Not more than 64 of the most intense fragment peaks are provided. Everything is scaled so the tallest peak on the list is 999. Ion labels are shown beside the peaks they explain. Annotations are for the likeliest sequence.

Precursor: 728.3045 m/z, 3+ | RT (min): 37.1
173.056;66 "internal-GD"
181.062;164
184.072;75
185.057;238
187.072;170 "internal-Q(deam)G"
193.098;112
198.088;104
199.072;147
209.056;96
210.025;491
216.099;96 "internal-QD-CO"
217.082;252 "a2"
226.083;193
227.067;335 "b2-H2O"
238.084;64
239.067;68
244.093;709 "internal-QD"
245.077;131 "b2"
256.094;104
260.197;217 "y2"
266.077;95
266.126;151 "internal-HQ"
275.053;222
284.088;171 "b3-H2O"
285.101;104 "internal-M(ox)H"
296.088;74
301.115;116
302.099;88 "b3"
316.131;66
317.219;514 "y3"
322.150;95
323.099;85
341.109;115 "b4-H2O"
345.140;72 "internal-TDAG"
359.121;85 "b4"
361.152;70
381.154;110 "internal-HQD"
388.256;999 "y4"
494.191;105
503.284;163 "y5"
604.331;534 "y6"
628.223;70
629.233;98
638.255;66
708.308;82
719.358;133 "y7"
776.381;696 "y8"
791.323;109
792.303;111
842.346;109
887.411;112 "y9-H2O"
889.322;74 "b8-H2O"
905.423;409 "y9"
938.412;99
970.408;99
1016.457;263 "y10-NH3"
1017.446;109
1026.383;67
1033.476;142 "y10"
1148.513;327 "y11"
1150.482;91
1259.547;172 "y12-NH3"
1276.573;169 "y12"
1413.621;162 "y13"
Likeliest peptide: DQ(deam)GGYTM(ox)HQDQEGDTDAGLK [very low] / DQGGYTM(ox)HQDQEGDTDAGLK via the M+1 peak [very low]
Either deamidation, or the instrument picked a heavier isotope.
Precursor neutral mass: 2181.892 Da

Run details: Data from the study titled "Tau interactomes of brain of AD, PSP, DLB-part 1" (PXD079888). In terms of species, the sample is from Homo sapiens. Recorded for this sample: material: postmortem brain; clinical group: dementia with Lewy bodies; treatment: pull-down with T18 anti-misfolded tau antibody. The protease here was trypsin. Instrument used: Q Exactive. Fragmentation used: HCD.